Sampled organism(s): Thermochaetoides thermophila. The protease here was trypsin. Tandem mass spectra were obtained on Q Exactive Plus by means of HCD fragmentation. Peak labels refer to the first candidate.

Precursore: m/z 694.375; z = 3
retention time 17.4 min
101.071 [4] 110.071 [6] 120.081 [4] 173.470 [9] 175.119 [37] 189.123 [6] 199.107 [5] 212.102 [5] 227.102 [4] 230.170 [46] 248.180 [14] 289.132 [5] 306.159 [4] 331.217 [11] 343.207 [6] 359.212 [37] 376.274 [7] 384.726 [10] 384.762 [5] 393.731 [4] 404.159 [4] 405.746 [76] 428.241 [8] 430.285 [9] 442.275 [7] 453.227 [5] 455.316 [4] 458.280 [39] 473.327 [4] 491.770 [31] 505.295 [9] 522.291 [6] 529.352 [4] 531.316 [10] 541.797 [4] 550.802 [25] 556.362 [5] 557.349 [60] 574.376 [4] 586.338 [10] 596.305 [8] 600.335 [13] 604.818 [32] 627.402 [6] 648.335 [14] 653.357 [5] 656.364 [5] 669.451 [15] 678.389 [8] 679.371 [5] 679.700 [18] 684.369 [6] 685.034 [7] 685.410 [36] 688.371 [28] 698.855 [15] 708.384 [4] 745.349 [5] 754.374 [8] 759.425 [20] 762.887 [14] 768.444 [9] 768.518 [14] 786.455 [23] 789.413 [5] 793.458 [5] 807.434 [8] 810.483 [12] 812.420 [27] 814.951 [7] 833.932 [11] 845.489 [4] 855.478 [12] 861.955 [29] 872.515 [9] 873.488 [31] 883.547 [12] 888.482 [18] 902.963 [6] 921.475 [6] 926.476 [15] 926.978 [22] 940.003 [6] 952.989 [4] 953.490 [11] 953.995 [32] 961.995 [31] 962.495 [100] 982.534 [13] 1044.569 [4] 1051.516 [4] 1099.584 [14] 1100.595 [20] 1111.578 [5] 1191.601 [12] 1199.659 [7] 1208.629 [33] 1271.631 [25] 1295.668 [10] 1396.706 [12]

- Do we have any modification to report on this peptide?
  Yes. On the peptide: a TMT 6/10/11-plex tag on the N-terminus and a TMT 6/10/11-plex tag on K11.

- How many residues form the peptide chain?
  It contains 14 residues.

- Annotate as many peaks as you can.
  175.119 (y1+), 306.159 (y2+), 453.227 (y3+), 810.483 (y4+), 405.746 (y4++), 982.534 (y6+), 491.770 (y6++), 1111.578 (y7+), 1208.629 (y8+), 604.818 (y8++), 1295.668 (y9+), 648.335 (y9++), 1396.706 (y10+), 698.855 (y10++), 762.887 (y11++), 812.420 (y12++), 861.955 (y13++), 359.212 (b1+), 458.280 (b2+), 557.349 (b3+), 685.410 (b4+), 786.455 (b5+), 873.488 (b6+), 1099.584 (b8+), 1271.631 (b10+), 814.951 (b11++), 888.482 (b12++), 953.995 (b13++), 289.132 (y2-NH3+), 793.458 (y4-NH3+), 1191.601 (y8-NH3+), 596.305 (y8-NH3++), 754.374 (y11-NH3++), 768.444 (b5-H2O+), 855.478 (b6-H2O+), 331.217 (a1+), 430.285 (a2+), 529.352 (a3+), 845.489 (a6+), 688.371 (p-H2O+++), 199.107 (int. PE-CO), 227.102 (int. PE), 101.071 (imm Q), 120.081 (imm F), 230.170 (whole tag)

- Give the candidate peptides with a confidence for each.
  (+229.16)-EVVQTSPEGDK(+229.16)FMR
Conf.: confident, 99%